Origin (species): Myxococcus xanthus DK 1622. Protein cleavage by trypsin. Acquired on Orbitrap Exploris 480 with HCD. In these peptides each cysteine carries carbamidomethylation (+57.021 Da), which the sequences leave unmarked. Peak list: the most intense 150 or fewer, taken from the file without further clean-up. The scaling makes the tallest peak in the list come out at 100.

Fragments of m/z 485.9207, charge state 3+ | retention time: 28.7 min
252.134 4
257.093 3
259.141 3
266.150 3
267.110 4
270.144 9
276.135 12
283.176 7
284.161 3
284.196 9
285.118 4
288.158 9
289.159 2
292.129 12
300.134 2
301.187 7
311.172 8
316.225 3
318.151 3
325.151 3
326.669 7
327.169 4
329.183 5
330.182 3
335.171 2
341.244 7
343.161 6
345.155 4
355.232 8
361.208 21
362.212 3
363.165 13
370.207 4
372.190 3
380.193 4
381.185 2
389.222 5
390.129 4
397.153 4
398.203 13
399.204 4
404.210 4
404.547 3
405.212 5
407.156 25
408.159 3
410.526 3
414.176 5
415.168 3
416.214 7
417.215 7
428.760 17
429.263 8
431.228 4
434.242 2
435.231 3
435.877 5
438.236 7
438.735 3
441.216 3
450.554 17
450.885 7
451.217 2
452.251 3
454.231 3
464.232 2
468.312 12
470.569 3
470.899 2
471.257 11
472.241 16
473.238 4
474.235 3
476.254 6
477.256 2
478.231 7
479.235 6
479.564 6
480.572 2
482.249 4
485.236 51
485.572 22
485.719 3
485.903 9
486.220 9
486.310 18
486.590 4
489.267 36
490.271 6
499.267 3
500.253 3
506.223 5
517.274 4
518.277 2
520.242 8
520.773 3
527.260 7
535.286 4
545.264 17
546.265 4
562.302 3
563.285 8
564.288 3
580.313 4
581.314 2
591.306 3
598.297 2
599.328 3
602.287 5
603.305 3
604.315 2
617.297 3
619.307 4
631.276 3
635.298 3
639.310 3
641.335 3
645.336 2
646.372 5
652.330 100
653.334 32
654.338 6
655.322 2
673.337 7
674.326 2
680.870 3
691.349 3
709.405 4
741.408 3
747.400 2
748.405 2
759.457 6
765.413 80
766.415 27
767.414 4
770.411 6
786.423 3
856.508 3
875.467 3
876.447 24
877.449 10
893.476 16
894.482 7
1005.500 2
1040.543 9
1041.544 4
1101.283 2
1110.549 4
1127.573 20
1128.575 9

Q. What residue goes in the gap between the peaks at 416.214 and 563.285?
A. Peak-to-peak difference 147.071; matches phenylalanine (F), residue mass 147.068.

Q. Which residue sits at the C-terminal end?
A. Lysine, symbol K.

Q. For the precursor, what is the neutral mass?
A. The expression (m/z − 1.00728) × 3 evaluates to 1454.740 Da.

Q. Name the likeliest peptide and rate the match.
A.
- GASLSFQLYQDVK [0.99]

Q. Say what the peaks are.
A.
- y_5, 652.33
- y_6, 765.41
- y_4, 489.27
- y_5 M+1, 653.33
- y_6 M+1, 766.42
- YQD internal, 407.16
- y_7-NH3, 876.45
- y_3, 361.21
- y_9, 1127.57
- y_7, 893.48
- y_4-NH3, 472.24
- SFQ internal, 363.17
- b_5-H2O, 398.20
- FQ internal, 276.14
- YQ internal, 292.13
- y_4-H2O, 471.26
- y_7-NH3 M+1, 877.45
- SLS internal, 288.16
- y_9 M+1, 1128.58
- y_8, 1040.54
- SLS-H2O internal, 270.14
- b_6, 563.29
- b_4-H2O, 311.17
- LYQD internal, 520.24
- y_7 M+1, 894.48
- b_7-H2O, 673.34
- y_7-H2O^2, 438.24
- b_5, 416.21
- y_5^2, 326.67
- a_4, 301.19
- LSFQ internal, 476.25
- y_4 M+1, 490.27
- QDV internal, 343.16
- y_5 M+2, 654.34
- QLY internal, 405.21
- b_4, 329.18
- FQL internal, 389.22
- YQDV internal, 506.22
- y_5^2 M+1, 327.17
- a_6, 535.29
- y_6 M+2, 767.41
- SFQ-H2O internal, 345.16
- y_9-NH3, 1110.55
- b_5-H2O M+1, 399.20
- y_8 M+1, 1041.54
- y_7-H2O^2 M+1, 438.74
- y_7-H2O, 875.47
- b_8-H2O, 786.42
- b_6 M+1, 564.29
- y_5-NH3^2, 318.15
- YQD internal M+1, 408.16
- y_5-NH3, 635.30
- y_8^2, 520.77
- y_3 M+1, 362.21
- y_6-H2O, 747.40
- y_6-H2O M+1, 748.41
- LSFQ internal M+1, 477.26
- SLS internal M+1, 289.16

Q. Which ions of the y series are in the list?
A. y3, y4, y5, y6, y7, y8 and y9.

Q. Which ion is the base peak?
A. The peak at m/z 652.330 belongs to y_5, i.e. the last 5 residues (YQDVK), charge 1+.

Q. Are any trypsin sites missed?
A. It has none.

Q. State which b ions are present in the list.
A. b4, b5 and b6.